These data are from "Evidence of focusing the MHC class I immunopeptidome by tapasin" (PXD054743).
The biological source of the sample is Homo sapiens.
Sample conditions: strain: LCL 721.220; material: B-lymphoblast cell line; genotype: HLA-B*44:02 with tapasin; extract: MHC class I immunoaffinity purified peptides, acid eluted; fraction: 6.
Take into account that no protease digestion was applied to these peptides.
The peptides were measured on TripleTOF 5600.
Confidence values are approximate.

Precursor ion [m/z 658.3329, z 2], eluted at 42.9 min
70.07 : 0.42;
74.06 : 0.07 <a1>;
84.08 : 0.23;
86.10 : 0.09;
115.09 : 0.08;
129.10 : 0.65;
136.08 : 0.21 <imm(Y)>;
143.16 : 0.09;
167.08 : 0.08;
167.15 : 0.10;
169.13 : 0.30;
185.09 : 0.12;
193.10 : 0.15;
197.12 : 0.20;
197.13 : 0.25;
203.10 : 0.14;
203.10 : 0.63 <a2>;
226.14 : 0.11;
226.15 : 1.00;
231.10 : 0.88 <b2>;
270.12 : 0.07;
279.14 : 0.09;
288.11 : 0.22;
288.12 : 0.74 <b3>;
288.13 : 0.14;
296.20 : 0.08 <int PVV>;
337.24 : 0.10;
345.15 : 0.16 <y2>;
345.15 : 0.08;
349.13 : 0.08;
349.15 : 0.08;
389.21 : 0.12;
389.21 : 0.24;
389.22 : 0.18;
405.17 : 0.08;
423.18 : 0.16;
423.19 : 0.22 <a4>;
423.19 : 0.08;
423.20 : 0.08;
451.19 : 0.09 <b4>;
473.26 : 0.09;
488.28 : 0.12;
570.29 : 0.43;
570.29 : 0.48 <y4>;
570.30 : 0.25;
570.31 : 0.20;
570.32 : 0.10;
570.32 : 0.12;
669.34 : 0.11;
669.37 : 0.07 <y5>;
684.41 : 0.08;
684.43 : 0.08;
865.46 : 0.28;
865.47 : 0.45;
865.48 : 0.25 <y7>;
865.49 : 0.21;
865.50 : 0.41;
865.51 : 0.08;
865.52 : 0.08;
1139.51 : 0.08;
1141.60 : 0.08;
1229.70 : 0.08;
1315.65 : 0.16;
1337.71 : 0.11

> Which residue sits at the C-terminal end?
Y (tyrosine).

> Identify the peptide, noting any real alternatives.
- TEGYPVVPKYY, probability 99%

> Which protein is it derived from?
Phosphorylase b kinase regulatory subunit beta (PHKB, Q93100), residues 400 to 410.

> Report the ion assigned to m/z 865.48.
Assignment for m/z 865.48: y7, i.e. the last 7 residues (PVVPKYY), charge 1+.